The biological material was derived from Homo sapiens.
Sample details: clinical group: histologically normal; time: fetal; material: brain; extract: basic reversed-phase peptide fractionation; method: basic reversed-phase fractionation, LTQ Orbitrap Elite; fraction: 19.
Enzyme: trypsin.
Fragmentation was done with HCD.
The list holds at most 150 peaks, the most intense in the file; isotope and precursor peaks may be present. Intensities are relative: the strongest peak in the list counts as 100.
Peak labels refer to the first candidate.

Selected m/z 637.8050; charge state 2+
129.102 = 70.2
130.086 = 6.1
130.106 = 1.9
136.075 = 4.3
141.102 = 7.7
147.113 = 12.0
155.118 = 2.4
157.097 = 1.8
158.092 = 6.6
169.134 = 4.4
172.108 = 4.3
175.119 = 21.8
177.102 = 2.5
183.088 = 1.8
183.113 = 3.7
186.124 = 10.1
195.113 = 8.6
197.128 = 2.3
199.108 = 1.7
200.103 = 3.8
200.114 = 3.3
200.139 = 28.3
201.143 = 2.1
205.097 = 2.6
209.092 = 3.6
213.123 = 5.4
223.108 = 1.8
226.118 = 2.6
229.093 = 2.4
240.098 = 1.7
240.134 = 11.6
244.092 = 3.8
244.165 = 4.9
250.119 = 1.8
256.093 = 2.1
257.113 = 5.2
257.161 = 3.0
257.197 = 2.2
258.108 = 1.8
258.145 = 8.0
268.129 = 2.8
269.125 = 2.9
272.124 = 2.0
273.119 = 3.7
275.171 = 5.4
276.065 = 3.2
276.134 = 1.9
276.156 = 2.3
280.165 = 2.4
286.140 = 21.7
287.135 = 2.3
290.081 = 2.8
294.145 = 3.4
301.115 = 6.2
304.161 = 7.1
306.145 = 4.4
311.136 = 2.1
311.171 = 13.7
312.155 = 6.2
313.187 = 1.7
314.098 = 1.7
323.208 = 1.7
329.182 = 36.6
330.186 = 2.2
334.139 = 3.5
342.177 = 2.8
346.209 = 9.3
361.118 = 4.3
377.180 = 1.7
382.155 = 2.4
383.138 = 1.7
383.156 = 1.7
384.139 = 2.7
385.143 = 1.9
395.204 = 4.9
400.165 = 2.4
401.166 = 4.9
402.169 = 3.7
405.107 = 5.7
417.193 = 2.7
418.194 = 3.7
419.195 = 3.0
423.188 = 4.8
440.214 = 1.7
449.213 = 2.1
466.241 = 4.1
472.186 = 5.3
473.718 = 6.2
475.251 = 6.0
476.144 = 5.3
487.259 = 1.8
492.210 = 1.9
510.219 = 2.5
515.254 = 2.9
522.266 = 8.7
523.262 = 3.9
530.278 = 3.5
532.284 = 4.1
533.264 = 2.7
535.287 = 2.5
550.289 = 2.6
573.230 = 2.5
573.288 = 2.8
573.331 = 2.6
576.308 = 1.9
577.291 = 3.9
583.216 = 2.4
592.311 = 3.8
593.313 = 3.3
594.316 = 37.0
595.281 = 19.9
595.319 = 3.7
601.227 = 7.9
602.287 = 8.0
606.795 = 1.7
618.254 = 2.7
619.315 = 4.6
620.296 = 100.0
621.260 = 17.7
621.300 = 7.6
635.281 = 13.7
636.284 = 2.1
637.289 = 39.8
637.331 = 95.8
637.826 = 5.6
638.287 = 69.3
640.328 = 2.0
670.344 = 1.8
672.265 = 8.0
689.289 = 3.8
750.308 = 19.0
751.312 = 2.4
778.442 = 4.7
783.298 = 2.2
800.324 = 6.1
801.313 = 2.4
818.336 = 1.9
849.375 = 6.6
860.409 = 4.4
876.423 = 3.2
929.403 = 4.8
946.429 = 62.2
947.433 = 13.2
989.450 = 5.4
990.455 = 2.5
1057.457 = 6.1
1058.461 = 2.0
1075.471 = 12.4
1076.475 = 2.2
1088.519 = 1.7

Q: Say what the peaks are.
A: 147.113 -> y1, 275.171 -> y2, 346.209 -> y3, 475.251 -> y4, 635.281 -> y5, 750.308 -> y6, 849.375 -> y7, 946.429 -> y8, 473.718 -> y8^2+, 1075.471 -> y9, 602.287 -> y10^2+, 200.139 -> b2, 329.182 -> b3, 640.328 -> b6, 929.403 -> b8, 129.102 -> y1-H2O, 130.086 -> y1-NH3, 257.161 -> y2-H2O, 258.145 -> y2-NH3, 618.254 -> y5-NH3, 1057.457 -> y9-H2O, 183.113 -> b2-NH3, 311.171 -> b3-H2O, 312.155 -> b3-NH3, 492.210 -> b9-NH3^2+, 361.118 -> internal C(cam)EA, 405.107 -> internal DC(cam)E, 472.186 -> internal PVDC(cam), 476.144 -> internal DC(cam)EA, 601.227 -> internal PVDC(cam)E, 672.265 -> internal PVDC(cam)EA, 130.106 -> y1-H2O 13C, 201.143 -> b2 13C, 330.186 -> b3 13C, 636.284 -> y5 13C, 751.312 -> y6 13C, 947.433 -> y8 13C, 1058.461 -> y9-H2O 13C, 1076.475 -> y9 13C

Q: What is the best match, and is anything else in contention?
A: AKEPVDC(cam)EAQK
Posterior probability: 99%

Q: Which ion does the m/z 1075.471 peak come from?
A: m/z: 1075.471 | Ion: y9 | Description: the last 9 residues (EPVDCEAQK), charge 1+

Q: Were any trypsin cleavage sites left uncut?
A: 1: after K2.

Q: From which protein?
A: Calsyntenin-3 (CLSTN3, Q9BQT9), residues 93 to 103.

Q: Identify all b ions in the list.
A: b2, b3, b6 and b8.